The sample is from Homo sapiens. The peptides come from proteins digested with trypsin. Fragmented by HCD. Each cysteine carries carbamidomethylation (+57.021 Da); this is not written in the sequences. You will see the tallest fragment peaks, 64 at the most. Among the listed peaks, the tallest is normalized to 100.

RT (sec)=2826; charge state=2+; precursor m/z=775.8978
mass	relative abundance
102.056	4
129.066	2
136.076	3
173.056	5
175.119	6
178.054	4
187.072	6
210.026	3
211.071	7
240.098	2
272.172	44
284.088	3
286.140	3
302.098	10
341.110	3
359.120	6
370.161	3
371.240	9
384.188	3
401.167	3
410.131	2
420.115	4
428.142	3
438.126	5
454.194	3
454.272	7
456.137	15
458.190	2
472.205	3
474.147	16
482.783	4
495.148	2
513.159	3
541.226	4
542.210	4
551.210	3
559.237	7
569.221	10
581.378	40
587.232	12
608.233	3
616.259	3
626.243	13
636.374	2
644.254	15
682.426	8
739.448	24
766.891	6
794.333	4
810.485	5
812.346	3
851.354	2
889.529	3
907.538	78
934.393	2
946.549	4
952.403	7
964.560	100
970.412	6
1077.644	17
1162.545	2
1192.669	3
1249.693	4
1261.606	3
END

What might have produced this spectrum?
DGEGDLGPAGTPIVPR
Conf.: 99%

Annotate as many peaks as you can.
964.56: y10
907.54: y9
272.17: y2
581.38: y5
739.45: y7
1077.64: y11
474.15: b5
644.25: b7
456.14: b5-H2O
626.24: b7-H2O
587.23: b6
569.22: b6-H2O
302.10: b3
371.24: y3
682.43: y6
559.24: a6
454.27: y9^2
952.40: b11-H2O
175.12: y1
359.12: b4
766.89: parent-H2O^2
970.41: b11
187.07: int GE
173.06: b2
810.49: y8
1249.69: y13
946.55: y10-H2O
794.33: b9-H2O
482.78: y10^2
102.06: immonium E
812.35: b9
1192.67: y12
1261.61: b14-H2O
284.09: b3-H2O
341.11: b4-H2O
286.14: int GDL
616.26: a7
889.53: y9-H2O
1162.55: b13-H2O
129.07: int AG
851.35: b10-H2O

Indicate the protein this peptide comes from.
t-SNARE domain-containing protein 1 (TSNARE1, Q96NA8), residues 60 to 75.